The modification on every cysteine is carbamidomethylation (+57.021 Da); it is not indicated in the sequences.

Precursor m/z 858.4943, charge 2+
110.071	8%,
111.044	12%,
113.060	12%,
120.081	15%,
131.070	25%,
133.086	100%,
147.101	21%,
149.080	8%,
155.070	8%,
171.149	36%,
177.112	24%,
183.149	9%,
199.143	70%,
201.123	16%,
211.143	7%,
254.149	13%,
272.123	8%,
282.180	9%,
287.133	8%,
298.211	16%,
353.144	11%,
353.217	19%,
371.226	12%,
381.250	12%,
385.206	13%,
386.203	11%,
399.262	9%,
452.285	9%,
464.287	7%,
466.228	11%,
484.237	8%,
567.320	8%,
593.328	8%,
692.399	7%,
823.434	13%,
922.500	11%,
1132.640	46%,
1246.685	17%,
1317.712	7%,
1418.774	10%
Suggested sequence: VVVTANPIVMVEAFVK - 99%
Modifications: none | Bond coverage: 10 of 15 | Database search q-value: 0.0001 | Neutral mass: 1714.974 Da
Fragment assignments: 199.143 = b2; 1132.640 = y10; 171.149 = a2; 1246.685 = y11; 201.123 = internal VT; 298.211 = b3; 120.081 = imm(F); 823.434 = y7; 371.226 = internal VVTA; 381.250 = b4-H2O; 922.500 = y8; 386.203 = internal VTAN; 1418.774 = y13; 399.262 = b4; 183.149 = internal PI-CO; 452.285 = b5-H2O; 287.133 = internal TAN; 567.320 = b6-NH3; 593.328 = y5; 1317.712 = y12; 464.287 = y4; 211.143 = internal PI; 692.399 = y6

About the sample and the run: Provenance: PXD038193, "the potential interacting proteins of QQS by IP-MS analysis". The sample was obtained from Arabidopsis thaliana. Experimental condition: material: anthers; time: flower stage 12-15; genotype: wild type; extract: anti-FLAG immunoprecipitation. The digesting enzyme was trypsin. Spectra were acquired by HCD fragmentation; the instrument was LTQ.